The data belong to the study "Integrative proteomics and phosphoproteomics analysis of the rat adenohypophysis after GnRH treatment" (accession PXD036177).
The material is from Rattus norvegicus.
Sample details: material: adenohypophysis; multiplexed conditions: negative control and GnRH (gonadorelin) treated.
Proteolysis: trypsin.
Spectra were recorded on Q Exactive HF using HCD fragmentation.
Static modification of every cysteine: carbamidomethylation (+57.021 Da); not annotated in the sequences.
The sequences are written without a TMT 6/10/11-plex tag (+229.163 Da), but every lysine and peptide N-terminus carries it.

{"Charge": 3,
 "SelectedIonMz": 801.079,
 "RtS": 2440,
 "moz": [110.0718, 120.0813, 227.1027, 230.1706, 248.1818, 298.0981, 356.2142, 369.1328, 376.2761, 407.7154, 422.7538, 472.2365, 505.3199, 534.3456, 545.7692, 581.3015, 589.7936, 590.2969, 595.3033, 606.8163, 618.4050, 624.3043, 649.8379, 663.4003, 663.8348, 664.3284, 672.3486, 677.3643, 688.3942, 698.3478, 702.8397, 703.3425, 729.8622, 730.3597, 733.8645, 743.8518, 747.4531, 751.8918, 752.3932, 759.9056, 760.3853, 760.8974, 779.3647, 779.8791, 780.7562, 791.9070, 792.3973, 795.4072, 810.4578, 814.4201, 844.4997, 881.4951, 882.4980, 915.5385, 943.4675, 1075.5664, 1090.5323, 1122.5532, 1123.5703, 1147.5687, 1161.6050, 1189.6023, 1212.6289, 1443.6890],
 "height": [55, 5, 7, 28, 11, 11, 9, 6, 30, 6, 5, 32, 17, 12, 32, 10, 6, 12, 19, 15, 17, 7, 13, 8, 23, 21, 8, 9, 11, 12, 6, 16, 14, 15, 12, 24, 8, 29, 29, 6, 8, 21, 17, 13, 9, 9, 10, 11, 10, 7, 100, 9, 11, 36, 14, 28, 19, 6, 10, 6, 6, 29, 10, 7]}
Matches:
1. FWNHEFVHCAPEIEK, 0.99
Elemental formula: C106[13C]8H163N25[15N]2O28S
Theoretical neutral mass: 2400.2091 Da
Explained intensity: 61%
Cleavages seen: 12 of 14
Source protein: CCR4-NOT transcription complex, subunit 1 (Cnot1, G3V7M0)
Organism: Rattus norvegicus
Fragment matches:
110.0718 → imm H
120.0813 → imm F
227.1027 → int(PE)
230.1706 → tag ion
298.0981 → int(HC)
369.1328 → int(HCA)
376.2761 → y1
407.7154 → b4²⁺
422.7538 → y5²⁺
472.2365 → b5²⁺
505.3199 → y2
545.7692 → b6²⁺
595.3033 → b7²⁺
606.8163 → y8²⁺
618.4050 → y3
663.8348 → b8²⁺
677.3643 → b3
743.8518 → b9²⁺
747.4531 → y4
779.3647 → b10²⁺
795.4072 → precursor-NH3³⁺
814.4201 → b4
844.4997 → y5
915.5385 → y6
943.4675 → b5
1075.5664 → y7
1090.5323 → b6
1161.6050 → a7
1189.6023 → b7
1212.6289 → y8